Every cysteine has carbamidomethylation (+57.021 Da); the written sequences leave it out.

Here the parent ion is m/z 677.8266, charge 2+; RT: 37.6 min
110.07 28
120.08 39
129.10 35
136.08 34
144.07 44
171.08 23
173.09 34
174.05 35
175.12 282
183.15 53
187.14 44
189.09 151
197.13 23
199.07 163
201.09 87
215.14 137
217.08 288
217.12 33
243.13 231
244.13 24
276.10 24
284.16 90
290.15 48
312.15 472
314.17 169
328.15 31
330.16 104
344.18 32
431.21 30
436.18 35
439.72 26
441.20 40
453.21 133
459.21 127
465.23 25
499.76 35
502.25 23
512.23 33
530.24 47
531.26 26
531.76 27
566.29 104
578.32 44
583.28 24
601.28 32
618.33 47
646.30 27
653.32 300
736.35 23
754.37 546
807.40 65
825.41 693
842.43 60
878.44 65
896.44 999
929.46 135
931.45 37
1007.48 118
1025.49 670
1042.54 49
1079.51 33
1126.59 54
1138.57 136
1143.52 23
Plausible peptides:
1) DTLEAATSLYDR | firm, 99%
Formula: C57H91N15O23 | Theoretical neutral mass: 1353.6412 Da | Precursor error: -1.9 ppm | Backbone bonds with an ion: 10 of 11 | Measured neutral mass: 1353.639 Da
Peak identities:
imm(Y): 136.08
int. AT: 173.09
y1: 175.12
int. TL-CO: 187.14
a2: 189.09
int. TL-H2O: 197.13
b2-H2O: 199.07
int. EA: 201.09
int. TL: 215.14
b2: 217.08
int. LE: 243.13
y2: 290.15
b3-H2O: 312.15
int. LEA: 314.17
b3: 330.16
int. TLE: 344.18
a4: 431.21
y3-NH3: 436.18
y8-H2O²⁺: 439.72
b4-H2O: 441.20
y3: 453.21
b4: 459.21
int. TSLY: 465.23
a5: 502.25
b5-H2O: 512.23
b5: 530.24
y4: 566.29
b6-H2O: 583.28
b6: 601.28
y5: 653.32
y6-H2O: 736.35
y6: 754.37
y7-H2O: 807.40
y7: 825.41
y8-H2O: 878.44
y8: 896.44
y9-H2O: 1007.48
y9: 1025.49
y10: 1138.57

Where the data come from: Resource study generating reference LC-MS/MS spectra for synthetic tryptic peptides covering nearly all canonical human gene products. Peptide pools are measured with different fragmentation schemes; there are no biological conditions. Frag. method: HCD. The peptides are synthetic standards.